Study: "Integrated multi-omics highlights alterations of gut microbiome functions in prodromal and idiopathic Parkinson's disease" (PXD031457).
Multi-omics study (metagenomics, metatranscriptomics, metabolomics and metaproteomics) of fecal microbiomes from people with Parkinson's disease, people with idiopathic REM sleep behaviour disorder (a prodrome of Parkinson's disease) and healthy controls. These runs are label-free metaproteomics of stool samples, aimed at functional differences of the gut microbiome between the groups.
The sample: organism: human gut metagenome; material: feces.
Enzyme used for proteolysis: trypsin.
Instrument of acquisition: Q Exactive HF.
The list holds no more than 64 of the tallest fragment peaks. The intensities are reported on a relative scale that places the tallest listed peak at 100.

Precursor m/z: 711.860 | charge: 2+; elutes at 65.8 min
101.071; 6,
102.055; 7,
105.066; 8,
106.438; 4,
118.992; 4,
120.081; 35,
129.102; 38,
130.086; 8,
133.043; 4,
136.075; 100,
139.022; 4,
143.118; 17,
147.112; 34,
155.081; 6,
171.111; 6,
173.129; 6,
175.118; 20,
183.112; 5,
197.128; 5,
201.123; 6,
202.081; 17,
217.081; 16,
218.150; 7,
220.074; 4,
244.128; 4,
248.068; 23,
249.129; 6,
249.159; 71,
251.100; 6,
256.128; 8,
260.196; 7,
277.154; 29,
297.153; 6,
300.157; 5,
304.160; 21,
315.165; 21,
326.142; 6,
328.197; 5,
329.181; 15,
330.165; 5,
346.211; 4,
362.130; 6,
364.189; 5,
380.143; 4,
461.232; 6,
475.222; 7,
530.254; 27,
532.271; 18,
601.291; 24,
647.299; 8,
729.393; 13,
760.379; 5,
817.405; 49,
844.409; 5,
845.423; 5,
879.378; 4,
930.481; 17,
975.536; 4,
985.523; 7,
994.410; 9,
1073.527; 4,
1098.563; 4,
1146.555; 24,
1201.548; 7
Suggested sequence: LYSELGLDADQAK (weak, 50%); else IYSELGLDADQAK (weak, 50%)
Mass alone cannot separate the I and L versions.
Measured neutral mass: 1421.705 Da
Identified fragments, assuming the first:
147.112 y1
218.150 y2
346.211 y3
461.232 y4
532.271 y5
647.299 y6
760.379 y7
817.405 y8
930.481 y9
1146.555 y11
277.154 b2
364.189 b3
129.102 y1-H2O
130.086 y1-NH3
201.123 y2-NH3
328.197 y3-H2O
329.181 y3-NH3
475.222 b4-H2O
249.159 a2
143.118 int. LG-CO
171.111 int. LG
217.081 int. SE
251.100 int. YS
300.157 int. ELG
330.165 int. SEL
380.143 int. YSE
101.071 imm. Q
102.055 imm. E
136.075 imm. Y